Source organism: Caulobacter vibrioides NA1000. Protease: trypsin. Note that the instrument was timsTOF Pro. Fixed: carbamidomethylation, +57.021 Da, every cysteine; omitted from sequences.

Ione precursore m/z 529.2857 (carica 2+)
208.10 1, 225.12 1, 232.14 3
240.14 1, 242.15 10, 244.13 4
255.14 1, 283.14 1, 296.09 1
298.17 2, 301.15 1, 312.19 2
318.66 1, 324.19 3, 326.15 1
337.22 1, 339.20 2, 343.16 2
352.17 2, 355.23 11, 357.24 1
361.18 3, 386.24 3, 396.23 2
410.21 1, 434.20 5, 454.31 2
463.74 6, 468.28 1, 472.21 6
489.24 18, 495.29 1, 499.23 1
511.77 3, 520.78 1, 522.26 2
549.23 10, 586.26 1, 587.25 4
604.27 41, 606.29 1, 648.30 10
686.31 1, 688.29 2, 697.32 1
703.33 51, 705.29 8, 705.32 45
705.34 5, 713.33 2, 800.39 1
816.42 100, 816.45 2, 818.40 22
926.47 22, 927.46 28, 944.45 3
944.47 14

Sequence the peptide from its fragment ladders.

Neutral mass 1056.557 Da (precursor m/z 529.2857, 2+).

y fragments, read from the C-terminus, starting with one water and one proton (19.018):
y2 232.14: +213.12 = a mass that would fit G + R, or N + V
y3 361.18: +129.04 = E
y4 489.24: +128.06 = Q
y5 604.27: +115.03 = D
y6 703.33: +99.06 = V
y7 816.42: +113.09 = L/I
y8 944.47: +128.05 = Q
What is left from the last y ion to MH+: 113.09 = L/I

In the b series, reading runs from the N-terminus and begins at a proton (1.007):
b2 242.15: +241.14 = a mass that would fit L/I + Q
b3 355.23: +113.08 = L/I
b4 454.31: +99.08 = V

Sequence with mass gaps: LQLVDQE(213.12 Da). L stands for leucine or isoleucine, which have the same mass.

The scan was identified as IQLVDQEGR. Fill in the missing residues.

GR weighs 213.123, for the gap of 213.12.
The peptide's calculated mass is 1056.556 Da.

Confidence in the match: confident, 99%
Peaks accounted for:
232.14 → y2
361.18 → y3
489.24 → y4
604.27 → y5
703.33 → y6
352.17 → y6++
816.42 → y7
944.47 → y8
242.15 → b2
355.23 → b3
454.31 → b4
472.21 → y4-NH3
586.26 → y5-H2O
587.25 → y5-NH3
686.31 → y6-NH3
343.16 → y6-H2O++
926.47 → y8-H2O
927.46 → y8-NH3
463.74 → y8-H2O++
225.12 → b2-NH3
520.78 → prec-NH3++